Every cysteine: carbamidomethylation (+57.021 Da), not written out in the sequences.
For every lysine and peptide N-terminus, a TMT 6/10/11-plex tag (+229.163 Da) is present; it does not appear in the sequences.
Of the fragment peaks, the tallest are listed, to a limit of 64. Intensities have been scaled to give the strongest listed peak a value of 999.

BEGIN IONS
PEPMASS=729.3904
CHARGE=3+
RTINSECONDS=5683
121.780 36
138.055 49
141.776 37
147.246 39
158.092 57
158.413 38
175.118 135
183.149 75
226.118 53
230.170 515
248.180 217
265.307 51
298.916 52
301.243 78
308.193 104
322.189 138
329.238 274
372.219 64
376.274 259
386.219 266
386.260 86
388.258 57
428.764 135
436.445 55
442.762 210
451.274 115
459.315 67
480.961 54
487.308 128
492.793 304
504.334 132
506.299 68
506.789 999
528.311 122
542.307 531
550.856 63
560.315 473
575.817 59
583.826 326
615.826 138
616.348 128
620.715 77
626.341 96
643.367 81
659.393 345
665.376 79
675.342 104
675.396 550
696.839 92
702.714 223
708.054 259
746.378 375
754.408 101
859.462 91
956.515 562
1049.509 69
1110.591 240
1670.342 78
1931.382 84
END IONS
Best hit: RQEQIQAM(ox)PLADSQAVR (firm, 99%)
Modified residues: oxidation on M8
Mass error: +0.8 ppm
Explained intensity: 52%
Cleavages seen: 11 of 16
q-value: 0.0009
From protein: Plectin (PLEC, Q15149)
Residues: 1366-1382
Organism: Homo sapiens
Order not fixed by the main ion series: R1-E3, S13-V16
Peak identities: b6++ (506.789), y9 (956.515), b7++ (542.307), whole tag (230.170), y5 (560.315), y7 (746.378), b4++ (386.219), prec-CH4SO+++ (708.054), y11-CH4SO (1110.591), b5++ (442.762), b3++ (322.189), b8++ (615.826), y1 (175.118), y6 (675.342), b4-NH3 (754.408), b3-NH3 (626.341), y8 (859.462), b3 (643.367), y1-NH3 (158.092)

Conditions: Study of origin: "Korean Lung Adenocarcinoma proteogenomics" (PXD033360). This sample is of Homo sapiens origin. Experimental condition: material: lung tissue; clinical group: never-smoker lung adenocarcinoma without EGFR or ALK alteration; extract: tryptic peptides, high-pH reversed-phase fraction, global proteome; fraction: 4. Proteins were digested with trypsin. The fragmentation method was HCD, and the measurements were made on Q Exactive.